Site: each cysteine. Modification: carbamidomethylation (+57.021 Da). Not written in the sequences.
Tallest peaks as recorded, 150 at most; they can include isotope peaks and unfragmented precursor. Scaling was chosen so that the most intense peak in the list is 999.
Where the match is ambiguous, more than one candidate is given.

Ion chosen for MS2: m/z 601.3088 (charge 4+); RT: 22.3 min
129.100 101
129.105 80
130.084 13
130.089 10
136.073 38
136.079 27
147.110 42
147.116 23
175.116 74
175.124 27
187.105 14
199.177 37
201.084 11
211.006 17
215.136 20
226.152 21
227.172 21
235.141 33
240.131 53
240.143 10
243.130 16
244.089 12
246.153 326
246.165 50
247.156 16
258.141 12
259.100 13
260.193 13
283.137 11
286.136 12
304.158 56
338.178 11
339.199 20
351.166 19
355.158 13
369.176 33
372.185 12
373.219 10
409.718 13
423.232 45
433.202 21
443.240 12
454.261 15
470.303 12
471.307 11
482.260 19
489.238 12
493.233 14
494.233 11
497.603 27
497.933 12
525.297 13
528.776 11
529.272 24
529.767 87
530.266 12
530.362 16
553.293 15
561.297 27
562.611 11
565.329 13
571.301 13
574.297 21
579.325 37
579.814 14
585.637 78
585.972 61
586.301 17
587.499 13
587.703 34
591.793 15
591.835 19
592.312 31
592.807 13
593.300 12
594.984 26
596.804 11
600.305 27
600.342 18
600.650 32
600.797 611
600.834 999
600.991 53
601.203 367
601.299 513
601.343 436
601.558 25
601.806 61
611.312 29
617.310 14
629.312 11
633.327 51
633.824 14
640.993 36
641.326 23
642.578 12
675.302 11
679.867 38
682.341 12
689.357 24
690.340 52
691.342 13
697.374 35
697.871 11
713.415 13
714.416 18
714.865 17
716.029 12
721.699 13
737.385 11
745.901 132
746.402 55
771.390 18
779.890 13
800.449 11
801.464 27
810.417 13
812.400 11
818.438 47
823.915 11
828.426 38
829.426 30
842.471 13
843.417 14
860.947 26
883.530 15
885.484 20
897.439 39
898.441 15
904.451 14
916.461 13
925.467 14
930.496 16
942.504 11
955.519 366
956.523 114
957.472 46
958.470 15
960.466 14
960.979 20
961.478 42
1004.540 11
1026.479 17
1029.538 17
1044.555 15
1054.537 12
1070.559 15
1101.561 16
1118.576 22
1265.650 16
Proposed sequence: [Gln->pyro-Glu]-QKELAETEPKFNSVKEKEER
Match confidence: secure
Modifications: cyclisation to pyroglutamate on the N-terminus; Formula: C104H168N28O37; Intensity explained: 16%; Precursor neutral mass: 2401.206 Da
Marked peaks: [(175.116, "y1"), (240.131, "b2"), (304.158, "y2"), (351.166, "b3-H2O"), (369.176, "b3"), (373.219, "internal PKF"), (409.718, "y6++"), (433.202, "y3"), (454.261, "a4"), (482.260, "b4"), (497.603, "y12+++"), (497.933, "y12+++ iso1"), (553.293, "b5"), (561.297, "y4"), (574.297, "y14+++"), (596.804, "precursor-H2O++++"), (617.310, "y15+++"), (633.327, "y10++"), (633.824, "y10++ iso1"), (640.993, "y16+++"), (641.326, "y16+++ iso1"), (682.341, "b6"), (690.340, "y5"), (691.342, "y5 iso1"), (697.374, "y11++"), (697.871, "y11++ iso1"), (721.699, "y18+++"), (737.385, "y12-NH3++"), (745.901, "y12++"), (746.402, "y12++ iso1"), (810.417, "y13++"), (818.438, "y6"), (860.947, "y14++"), (916.461, "y15-H2O++"), (925.467, "y15++"), (960.979, "y16++"), (961.478, "y16++ iso1"), (1004.540, "y8"), (1101.561, "y9-NH3"), (1118.576, "y9"), (1265.650, "y10")]

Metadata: The specimen is from Homo sapiens. Experimental condition: clinical group: histologically normal; time: adult; material: natural killer cells; extract: basic reversed-phase peptide fractionation; method: basic reversed-phase fractionation, LTQ Orbitrap Elite; fraction: 15. The digest was prepared with trypsin. Peptide fragmentation: HCD.